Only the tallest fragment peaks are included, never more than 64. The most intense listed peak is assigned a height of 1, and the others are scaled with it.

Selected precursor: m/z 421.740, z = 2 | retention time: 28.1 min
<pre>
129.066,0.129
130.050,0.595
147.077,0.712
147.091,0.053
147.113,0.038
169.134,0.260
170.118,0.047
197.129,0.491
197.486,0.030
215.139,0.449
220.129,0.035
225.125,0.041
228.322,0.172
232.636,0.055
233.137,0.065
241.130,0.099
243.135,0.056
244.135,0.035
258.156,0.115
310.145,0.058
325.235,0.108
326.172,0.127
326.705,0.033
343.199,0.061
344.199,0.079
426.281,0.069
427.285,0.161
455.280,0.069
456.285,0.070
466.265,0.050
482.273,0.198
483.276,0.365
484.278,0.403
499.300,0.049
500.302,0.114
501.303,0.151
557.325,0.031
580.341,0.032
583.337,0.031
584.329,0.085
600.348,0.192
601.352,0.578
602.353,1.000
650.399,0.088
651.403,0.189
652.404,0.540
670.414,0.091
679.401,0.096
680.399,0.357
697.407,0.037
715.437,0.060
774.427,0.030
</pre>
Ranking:
  EITRPVQ 90%
Modifications: none
Explained intensity: 29%
Species: Kingella kingae
Residues whose order the peaks leave open: E1-I2, P5-V6
Explained peaks: {"y1-H2O": 129.066, "y1-NH3": 130.050, "y1": 147.077, "a2": 215.139, "b2-H2O": 225.125, "b2": 243.135, "b3-H2O": 326.172, "y3": 343.199, "b4-H2O": 482.273, "y4": 499.300, "y5": 600.348}

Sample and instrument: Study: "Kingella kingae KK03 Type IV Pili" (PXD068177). Material from Kingella kingae PYKK081 was analysed. Digestion of the proteins employed trypsin. Data were collected on Orbitrap Exploris 480.